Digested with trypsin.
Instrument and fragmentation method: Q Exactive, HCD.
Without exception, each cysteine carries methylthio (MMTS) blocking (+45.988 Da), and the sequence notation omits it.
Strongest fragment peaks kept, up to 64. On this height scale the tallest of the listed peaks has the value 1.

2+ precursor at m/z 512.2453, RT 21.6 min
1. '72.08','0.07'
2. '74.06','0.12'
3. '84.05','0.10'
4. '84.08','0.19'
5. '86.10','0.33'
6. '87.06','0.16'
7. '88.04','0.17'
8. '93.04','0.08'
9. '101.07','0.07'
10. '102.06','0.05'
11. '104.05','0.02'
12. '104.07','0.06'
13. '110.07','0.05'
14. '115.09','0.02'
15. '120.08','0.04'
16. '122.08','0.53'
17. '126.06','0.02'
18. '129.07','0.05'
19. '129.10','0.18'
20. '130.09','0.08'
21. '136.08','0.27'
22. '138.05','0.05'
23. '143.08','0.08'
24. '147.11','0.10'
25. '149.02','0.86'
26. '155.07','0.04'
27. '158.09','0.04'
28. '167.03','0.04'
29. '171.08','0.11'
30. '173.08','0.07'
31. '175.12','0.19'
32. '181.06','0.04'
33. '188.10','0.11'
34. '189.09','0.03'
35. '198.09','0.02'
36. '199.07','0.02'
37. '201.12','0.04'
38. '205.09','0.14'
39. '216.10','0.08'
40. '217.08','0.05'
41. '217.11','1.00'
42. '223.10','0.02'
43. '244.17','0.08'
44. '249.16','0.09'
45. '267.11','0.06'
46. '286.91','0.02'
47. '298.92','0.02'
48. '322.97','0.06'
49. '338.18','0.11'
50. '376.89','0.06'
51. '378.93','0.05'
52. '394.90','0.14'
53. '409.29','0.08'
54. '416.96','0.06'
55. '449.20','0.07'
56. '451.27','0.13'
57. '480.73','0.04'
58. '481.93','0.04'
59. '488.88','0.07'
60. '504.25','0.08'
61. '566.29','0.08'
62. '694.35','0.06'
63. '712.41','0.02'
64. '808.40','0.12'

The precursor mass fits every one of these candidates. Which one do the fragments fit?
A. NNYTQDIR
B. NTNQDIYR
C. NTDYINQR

Option B.

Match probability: 99%
Ion assignments:
y1	175.12
y2	338.18
y3	451.27
y4	566.29
y5	694.35
y6	808.40
b2	216.10
y1-NH3	158.09
b2-H2O	198.09
b2-NH3	199.07
a1	87.06
a2	188.10
imm. T	74.06
imm. Q-NH3	84.05
imm. L/I	86.10
imm. D	88.04
imm. Q	101.07
imm. Y	136.08